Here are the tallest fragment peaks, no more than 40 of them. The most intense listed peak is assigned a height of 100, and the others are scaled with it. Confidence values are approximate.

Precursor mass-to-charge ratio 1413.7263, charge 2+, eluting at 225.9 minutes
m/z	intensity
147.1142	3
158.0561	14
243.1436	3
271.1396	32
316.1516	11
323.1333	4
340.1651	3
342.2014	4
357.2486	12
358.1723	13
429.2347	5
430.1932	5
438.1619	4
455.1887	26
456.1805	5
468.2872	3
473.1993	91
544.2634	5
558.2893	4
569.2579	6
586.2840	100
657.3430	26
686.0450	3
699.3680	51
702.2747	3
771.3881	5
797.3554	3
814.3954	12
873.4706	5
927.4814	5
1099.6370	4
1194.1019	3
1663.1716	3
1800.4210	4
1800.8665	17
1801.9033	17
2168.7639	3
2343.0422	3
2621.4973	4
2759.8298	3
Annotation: 147.1142 is y1; 357.2486 is y3; 873.4706 is y8; 1099.6370 is y10; 158.0561 is b1; 271.1396 is b2; 358.1723 is b3; 473.1993 is b4; 586.2840 is b5; 699.3680 is b6; 814.3954 is b7; 927.4814 is b8; 468.2872 is y4-17; 340.1651 is b3-18; 455.1887 is b4-18; 569.2579 is b5-17; 243.1436 is a2; 558.2893 is a5; 316.1516 is LSD internal; 342.2014 is DLI internal; 429.2347 is LSDL internal; 430.1932 is SVDQ internal; 702.2747 is PSLC[+57.0215]ED internal
Rank 1: [+43.0058]-NLSDLIDLVPSLC[+57.0215]EDLLSSVDQPLK (very likely)
Modified residues: carbamylation on the N-terminus and carbamidomethylation on C13
Explained intensity: 78%
Cleavages seen: 12 of 24
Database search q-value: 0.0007
From protein: F-actin-capping protein subunit beta (CAPZB, P47756)
Residues: 24-48
Taxon: Homo sapiens
Precursor neutral mass: 2825.438 Da

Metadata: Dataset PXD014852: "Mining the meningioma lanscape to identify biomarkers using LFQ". Sample: Homo sapiens. Recorded for this sample: material: brain tumor tissue; clinical group: meningioma. The enzyme used for digestion was trypsin. Fragmentation was carried out by HCD, with Q Exactive as the instrument.